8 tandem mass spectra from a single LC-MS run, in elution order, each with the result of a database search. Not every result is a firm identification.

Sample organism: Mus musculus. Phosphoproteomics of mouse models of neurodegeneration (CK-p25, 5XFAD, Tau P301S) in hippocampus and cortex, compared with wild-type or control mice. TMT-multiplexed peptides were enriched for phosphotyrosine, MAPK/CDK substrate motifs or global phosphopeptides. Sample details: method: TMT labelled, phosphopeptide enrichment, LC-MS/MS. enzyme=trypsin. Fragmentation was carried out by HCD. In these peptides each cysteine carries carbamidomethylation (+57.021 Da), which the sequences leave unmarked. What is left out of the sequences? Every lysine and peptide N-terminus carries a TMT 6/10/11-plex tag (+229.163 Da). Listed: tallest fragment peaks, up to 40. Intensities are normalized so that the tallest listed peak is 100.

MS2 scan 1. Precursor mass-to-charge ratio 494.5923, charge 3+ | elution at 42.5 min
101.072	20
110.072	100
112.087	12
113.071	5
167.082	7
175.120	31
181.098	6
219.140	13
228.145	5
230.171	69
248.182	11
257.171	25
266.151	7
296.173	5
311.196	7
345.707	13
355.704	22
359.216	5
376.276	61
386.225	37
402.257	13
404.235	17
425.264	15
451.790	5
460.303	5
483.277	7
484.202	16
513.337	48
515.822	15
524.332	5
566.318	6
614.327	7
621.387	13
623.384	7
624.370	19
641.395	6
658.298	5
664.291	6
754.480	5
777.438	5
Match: SS(ph)PM(ox)LQHK (more likely than not, 75%) / S(ph)SPM(ox)LQHK (less likely, 25%)
Positional isomers that this scan does not fully resolve.
Fragment ions, assuming the first: 110.072: imm(H), 230.171: intact tag, 376.276: y1, 513.337: y2, 386.225: b2-H3PO4, 257.171: y2 2+, 101.072: imm(Q), 624.370: y3-NH3, 484.202: b2, 483.277: b3-H3PO4, 623.384: y3-H2O, 641.395: y3, 664.291: b4-CH4SO, 754.480: y4

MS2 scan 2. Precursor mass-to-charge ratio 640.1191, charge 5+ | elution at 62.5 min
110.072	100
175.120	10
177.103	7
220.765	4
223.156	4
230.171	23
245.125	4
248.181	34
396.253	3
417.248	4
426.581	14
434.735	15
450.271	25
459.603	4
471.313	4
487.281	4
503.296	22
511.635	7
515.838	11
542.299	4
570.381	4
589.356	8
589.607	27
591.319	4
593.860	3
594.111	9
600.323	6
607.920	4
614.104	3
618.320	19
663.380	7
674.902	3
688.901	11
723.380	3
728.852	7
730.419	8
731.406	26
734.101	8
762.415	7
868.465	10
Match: DCLLHGYPT(ph)PCNCATLIGKQPSR (less likely, 25%) / DCLLHGY(ph)PTPCNCATLIGKQPSR (less likely, 25%) / DCLLHGYPTPCNCATLIGKQPS(ph)R (less likely, 5%)
Positional isomers that this scan does not fully resolve.
Fragment ions, assuming the first: 110.072: imm(H), 731.406: b4, 230.171: intact tag, 618.320: b3, 434.735: b5 2+, 868.465: b5, 175.120: y1, 730.419: y11 2+, 245.125: y2-NH3, 487.281: y11 3+

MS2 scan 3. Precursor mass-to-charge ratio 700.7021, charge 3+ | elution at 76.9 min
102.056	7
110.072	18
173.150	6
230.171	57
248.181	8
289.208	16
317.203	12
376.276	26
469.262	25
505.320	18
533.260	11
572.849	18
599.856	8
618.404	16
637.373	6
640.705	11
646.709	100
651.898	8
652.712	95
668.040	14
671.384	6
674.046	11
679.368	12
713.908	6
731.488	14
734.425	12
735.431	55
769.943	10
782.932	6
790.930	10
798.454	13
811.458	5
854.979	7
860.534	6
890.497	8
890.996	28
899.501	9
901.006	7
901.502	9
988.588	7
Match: SM(ox)S(ph)PVERQELLEK (almost certain, 99%)
Fragment ions: 230.171: intact tag, 735.431: y10 2+, 376.276: y1, 505.320: y2, 572.849: y7 2+, 289.208: a1, 618.404: y3, 731.488: y4, 668.040: precursor-H3PO4 3+, 679.368: precursor-CH4SO 3+, 317.203: b1, 533.260: b3-H3PO4, 769.943: y11-H3PO4 2+, 102.056: imm(E), 988.588: y6, 860.534: y5, 637.373: y8 2+

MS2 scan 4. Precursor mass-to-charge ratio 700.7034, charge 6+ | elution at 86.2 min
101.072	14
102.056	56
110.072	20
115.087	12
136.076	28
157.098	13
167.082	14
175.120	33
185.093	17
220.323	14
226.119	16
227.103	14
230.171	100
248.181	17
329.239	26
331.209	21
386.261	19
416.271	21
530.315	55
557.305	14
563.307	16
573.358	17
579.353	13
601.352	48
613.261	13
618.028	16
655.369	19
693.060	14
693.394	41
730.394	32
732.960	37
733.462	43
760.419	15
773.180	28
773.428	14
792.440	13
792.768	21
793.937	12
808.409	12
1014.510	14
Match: VSNAESNT(ph)PKEEPSNPEDRDPQVLLKPEGVR (about even, 45%) / VSNAES(ph)NTPKEEPSNPEDRDPQVLLKPEGVR (less likely, 35%) / VSNAESNTPKEEPS(ph)NPEDRDPQVLLKPEGVR (less likely, 10%)
Positional isomers that this scan does not fully resolve.
Fragment ions, assuming the first: 230.171: intact tag, 102.056: imm(E), 530.315: b3, 601.352: b4, 733.462: y11 2+ M+1, 732.960: y11 2+, 175.120: y1, 730.394: b5, 329.239: b1, 792.768: y19 3+ M+1, 416.271: b2, 331.209: y3, 573.358: a4, 1014.510: b8-H3PO4, 101.072: imm(Q), 693.060: y16 3+, 557.305: y5, 613.261: int PEDRD, 579.353: y13 3+, 792.440: y19 3+

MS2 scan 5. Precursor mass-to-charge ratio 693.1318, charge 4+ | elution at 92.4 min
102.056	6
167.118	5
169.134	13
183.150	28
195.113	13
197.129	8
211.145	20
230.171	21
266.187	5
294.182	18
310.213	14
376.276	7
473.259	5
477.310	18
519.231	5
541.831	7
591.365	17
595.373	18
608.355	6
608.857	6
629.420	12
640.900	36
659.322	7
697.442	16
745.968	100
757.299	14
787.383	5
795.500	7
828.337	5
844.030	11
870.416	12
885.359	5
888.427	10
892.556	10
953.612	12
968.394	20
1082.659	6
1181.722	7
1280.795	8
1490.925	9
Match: SS(ph)SGEAGTPPVPIVVEPARPGVK (about even, 40%) / SSS(ph)GEAGTPPVPIVVEPARPGVK (less likely, 35%) / S(ph)SSGEAGTPPVPIVVEPARPGVK (less likely, 25%)
Positional isomers that this scan does not fully resolve.
Fragment ions, assuming the first: 745.968: y12 2+, 640.900: y10 2+, 183.150: int PI-CO, 230.171: intact tag, 968.394: b8-H2O, 211.145: int PI, 595.373: y15 3+, 477.310: y7 2+, 294.182: int PPV, 591.365: y9 2+, 697.442: y11 2+, 310.213: int VPI, 757.299: b5, 195.113: int PP, 169.134: int PV-CO, 629.420: y4, 953.612: y7, 844.030: y14 2+, 892.556: y15 2+, 888.427: b8-H3PO4, 1490.925: y12, 197.129: int PV, 1280.795: y10, 659.322: b5-H3PO4, 1181.722: y9, 795.500: y13 2+, 541.831: y8 2+, 376.276: y1, 1082.659: y8, 102.056: imm(E), 828.337: b6, 885.359: b7, 473.259: b3-H3PO4, 787.383: b7-H3PO4, 167.118: int PP-CO

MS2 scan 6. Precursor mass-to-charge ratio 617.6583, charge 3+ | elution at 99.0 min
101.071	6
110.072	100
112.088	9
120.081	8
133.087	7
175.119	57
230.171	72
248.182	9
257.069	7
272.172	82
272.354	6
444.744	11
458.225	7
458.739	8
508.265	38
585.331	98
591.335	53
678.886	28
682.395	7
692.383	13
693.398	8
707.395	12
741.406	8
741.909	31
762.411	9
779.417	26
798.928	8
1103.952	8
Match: YDLASHLGIRGS(ph)PR (highly likely, 90%)
Fragment ions: 110.072: imm(H), 272.172: y2, 230.171: intact tag, 175.119: y1, 591.335: b9-H2O 2+, 508.265: b2, 779.417: b5, 692.383: b4, 112.088: imm(R-NH3), 741.406: b12-H3PO4 2+, 458.739: b6 2+

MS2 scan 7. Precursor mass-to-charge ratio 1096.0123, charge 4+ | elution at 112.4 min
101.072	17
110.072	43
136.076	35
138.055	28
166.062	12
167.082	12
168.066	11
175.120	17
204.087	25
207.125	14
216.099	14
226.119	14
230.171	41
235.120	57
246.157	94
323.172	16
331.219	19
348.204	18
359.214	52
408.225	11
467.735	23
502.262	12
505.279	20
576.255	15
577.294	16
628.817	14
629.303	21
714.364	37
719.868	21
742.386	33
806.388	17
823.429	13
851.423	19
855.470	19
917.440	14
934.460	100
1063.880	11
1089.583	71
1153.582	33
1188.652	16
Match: EPSGNHT(ph)PPQLS(ph)PSLSQSTYTTGGSLDVPHIIM(ox)QGDAR (about even, 40%) / EPSGNHT(ph)PPQLSPS(ph)LSQSTYTTGGSLDVPHIIM(ox)QGDAR (less likely, 10%) / EPSGNHT(ph)PPQLSPSLSQSTYTTGGS(ph)LDVPHIIM(ox)QGDAR (less likely, 5%) / EPSGNHT(ph)PPQLSPSLSQS(ph)TYTTGGSLDVPHIIM(ox)QGDAR (less likely, 5%)
Positional isomers that this scan does not fully resolve.
Fragment ions, assuming the first: 934.460: b7-H3PO4, 246.157: y2, 1089.583: y10-CH4SO, 235.120: int PH, 359.214: b1, 110.072: imm(H), 230.171: intact tag, 714.364: b5, 136.076: imm(Y), 742.386: y7-CH4SO, 1153.582: y10, 467.735: b7-H3PO4 2+, 629.303: y6-CH4SO, 331.219: a1, 855.470: y8-CH4SO, 851.423: b6, 348.204: int PHI, 175.120: y1, 806.388: y7, 101.072: imm(Q), 577.294: y10 2+, 323.172: int PPQ, 1188.652: y11-CH4SO, 216.099: int SQ, 917.440: b15-H3PO4 2+, 226.119: int PQ, 628.817: b10-H3PO4 2+, 207.125: int PH-CO, 823.429: a6

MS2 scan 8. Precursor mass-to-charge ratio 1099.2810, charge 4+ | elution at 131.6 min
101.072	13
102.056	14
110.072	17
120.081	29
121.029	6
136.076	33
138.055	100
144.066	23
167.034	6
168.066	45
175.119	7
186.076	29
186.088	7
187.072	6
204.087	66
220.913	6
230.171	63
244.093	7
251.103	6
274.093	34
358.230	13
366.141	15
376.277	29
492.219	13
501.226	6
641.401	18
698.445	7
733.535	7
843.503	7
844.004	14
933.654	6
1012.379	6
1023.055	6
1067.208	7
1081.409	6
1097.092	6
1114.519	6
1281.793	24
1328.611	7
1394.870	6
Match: QQES(ph)DDSLVDYGEGGEGQFNEDGSFIGQYTVKK (highly likely, 90%)
Fragment ions: 230.171: intact tag, 136.076: imm(Y), 376.277: y1, 120.081: imm(F), 1281.793: y7, 641.401: y7 2+, 102.056: imm(E), 844.004: y11 2+ M+1, 358.230: b1, 101.072: imm(Q), 843.503: y11 2+, 244.093: int GEG, 733.535: y2, 1328.611: b10-H3PO4, 1081.409: b7-H2O, 1012.379: b6, 1394.870: y8, 933.654: y4, 1114.519: b8-H3PO4